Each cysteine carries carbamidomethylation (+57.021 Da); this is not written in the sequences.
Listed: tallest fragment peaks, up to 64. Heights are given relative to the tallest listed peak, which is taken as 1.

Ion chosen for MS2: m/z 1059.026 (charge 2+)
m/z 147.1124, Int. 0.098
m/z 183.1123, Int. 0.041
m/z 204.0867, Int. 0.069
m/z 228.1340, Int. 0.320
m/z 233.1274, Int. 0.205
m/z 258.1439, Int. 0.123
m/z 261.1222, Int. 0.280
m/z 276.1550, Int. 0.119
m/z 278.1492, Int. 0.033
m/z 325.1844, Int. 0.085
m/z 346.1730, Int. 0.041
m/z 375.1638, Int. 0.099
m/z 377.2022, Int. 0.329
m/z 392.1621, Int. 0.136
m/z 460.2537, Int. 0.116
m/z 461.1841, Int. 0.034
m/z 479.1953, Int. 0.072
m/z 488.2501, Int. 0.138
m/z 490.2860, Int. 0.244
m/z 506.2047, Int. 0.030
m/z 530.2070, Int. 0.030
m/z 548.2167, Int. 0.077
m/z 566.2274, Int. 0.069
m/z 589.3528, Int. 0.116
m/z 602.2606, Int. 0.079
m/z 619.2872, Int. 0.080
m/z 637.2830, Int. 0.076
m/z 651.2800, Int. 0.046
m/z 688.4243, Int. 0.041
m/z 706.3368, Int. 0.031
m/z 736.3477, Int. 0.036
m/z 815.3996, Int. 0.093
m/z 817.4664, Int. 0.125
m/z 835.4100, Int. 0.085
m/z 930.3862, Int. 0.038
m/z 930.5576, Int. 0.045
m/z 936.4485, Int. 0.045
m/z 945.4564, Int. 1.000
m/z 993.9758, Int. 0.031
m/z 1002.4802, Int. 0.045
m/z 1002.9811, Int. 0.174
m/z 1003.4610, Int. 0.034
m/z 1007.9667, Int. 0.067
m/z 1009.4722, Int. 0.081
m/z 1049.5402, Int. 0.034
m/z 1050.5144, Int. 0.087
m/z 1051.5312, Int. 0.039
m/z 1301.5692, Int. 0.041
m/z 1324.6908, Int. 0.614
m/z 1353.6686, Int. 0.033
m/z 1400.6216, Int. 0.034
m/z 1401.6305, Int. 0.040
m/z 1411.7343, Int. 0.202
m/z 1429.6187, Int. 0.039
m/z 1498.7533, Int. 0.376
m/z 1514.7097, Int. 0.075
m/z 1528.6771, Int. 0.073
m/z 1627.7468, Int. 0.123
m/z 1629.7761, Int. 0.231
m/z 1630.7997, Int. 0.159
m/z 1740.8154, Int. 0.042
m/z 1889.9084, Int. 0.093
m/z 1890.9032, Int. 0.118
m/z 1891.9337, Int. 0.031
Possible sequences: {"INPYMSSPCHIEVVLTEK": "99%"}
Elemental formula: C93H149N23O29S2
Intensity explained: 81%
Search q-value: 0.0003
Neutral mass: 2116.037 Da
Assignments: 147.1124 (y1); 276.1550 (y2); 377.2022 (y3); 490.2860 (y4); 589.3528 (y5); 688.4243 (y6); 817.4664 (y7); 930.5576 (y8); 1324.6908 (y11); 1411.7343 (y12); 1498.7533 (y13); 1629.7761 (y14); 815.3996 (y14++); 1889.9084 (y16); 945.4564 (y16++); 1002.4802 (y17++); 228.1340 (b2); 325.1844 (b3); 488.2501 (b4); 619.2872 (b5); 1429.6187 (b12); 1528.6771 (b13); 1627.7468 (b14); 258.1439 (y2-H2O); 936.4485 (y16-H2O++); 993.9758 (y17-NH3++); 602.2606 (b5-NH3); 460.2537 (a4); 1401.6305 (a12); 1050.5144 (precursor-NH3++); 233.1274 (int. PY-CO); 261.1222 (int. PY); 375.1638 (int. NPY); 392.1621 (int. PYM); 479.1953 (int. PYMS); 506.2047 (int. NPYM); 566.2274 (int. PYMSS); 736.3477 (int. PCHIEV); 1890.9032 (y16 iso1)

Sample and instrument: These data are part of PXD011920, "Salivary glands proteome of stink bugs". Sample details: material: salivary glands (mature females); extract: soluble protein, trypsin digest. The protease used was trypsin. Instrument | Q Exactive Plus.